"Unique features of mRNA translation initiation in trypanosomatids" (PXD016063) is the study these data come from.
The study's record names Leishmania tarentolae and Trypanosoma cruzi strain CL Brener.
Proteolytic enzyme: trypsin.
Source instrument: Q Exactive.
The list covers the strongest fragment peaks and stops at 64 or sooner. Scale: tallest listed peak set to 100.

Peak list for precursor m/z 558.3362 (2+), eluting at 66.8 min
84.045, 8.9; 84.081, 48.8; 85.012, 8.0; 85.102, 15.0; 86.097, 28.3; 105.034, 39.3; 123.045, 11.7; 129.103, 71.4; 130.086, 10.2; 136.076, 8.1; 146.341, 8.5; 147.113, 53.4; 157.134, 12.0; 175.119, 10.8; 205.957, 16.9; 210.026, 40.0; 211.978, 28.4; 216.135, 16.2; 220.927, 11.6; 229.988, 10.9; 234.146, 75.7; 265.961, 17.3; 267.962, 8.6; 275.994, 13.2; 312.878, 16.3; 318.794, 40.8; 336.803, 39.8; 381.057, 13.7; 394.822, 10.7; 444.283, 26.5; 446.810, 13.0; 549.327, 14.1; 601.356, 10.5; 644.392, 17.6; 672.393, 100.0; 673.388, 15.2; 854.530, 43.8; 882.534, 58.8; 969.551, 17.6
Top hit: RILMSAPLSK
How sure: 0.60
Assignments: 147.113 y1 | 234.146 y2 | 444.283 y4 | 601.356 b5 | 672.393 b6 | 882.534 b8 | 969.551 b9 | 129.103 y1-18 | 130.086 y1-17 | 216.135 y2-18 | 644.392 a6 | 854.530 a8 | 549.327 precursor-18^2 | 84.081 K-17 immonium | 86.097 L/I immonium